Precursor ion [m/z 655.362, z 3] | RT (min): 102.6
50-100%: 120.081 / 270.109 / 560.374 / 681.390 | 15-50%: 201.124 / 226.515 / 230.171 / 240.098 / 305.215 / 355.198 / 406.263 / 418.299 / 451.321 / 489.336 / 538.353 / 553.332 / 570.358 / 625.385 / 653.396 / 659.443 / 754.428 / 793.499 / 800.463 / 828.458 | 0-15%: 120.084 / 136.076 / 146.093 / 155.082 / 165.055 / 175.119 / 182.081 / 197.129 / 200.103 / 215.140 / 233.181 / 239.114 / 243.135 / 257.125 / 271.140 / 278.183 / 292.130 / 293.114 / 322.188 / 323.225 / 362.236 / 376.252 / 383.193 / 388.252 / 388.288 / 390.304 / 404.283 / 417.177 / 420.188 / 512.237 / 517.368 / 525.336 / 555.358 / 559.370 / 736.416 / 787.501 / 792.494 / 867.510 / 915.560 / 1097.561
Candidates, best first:
* [TMTpro]-TFQFPGDIESSK[TMTpro], very strong, 99%
Explained intensity: 59% | Bonds covered: 9 of 11 | Protein: Solute carrier organic anion transporter family member 1A4 (Slco1a4, O35913) | Taxon: Rattus norvegicus | Observed mass: 1963.064 Da | Order not fixed by the main ion series: P5-D7
Identified fragments: {"120.081": "imm. F", "155.082": "PG internal", "215.140": "IE-CO internal", "243.135": "IE internal", "270.109": "PGD internal", "305.215": "tag ion", "383.193": "PGDI internal", "406.263": "b1", "417.177": "FPGD internal", "451.321": "y1", "512.237": "PGDIE internal", "525.336": "a2", "538.353": "y2", "553.332": "b2", "625.385": "y3", "653.396": "a3", "681.390": "b3", "736.416": "y4-H2O", "754.428": "y4", "800.463": "a4", "828.458": "b4", "867.510": "y5", "1097.561": "b7"}

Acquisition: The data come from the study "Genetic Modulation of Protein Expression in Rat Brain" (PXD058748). The sample is from Rattus norvegicus. Conditions of this sample: material: whole brain. For digestion, trypsin was used. Tandem mass spectra were obtained on Orbitrap Fusion by means of HCD fragmentation.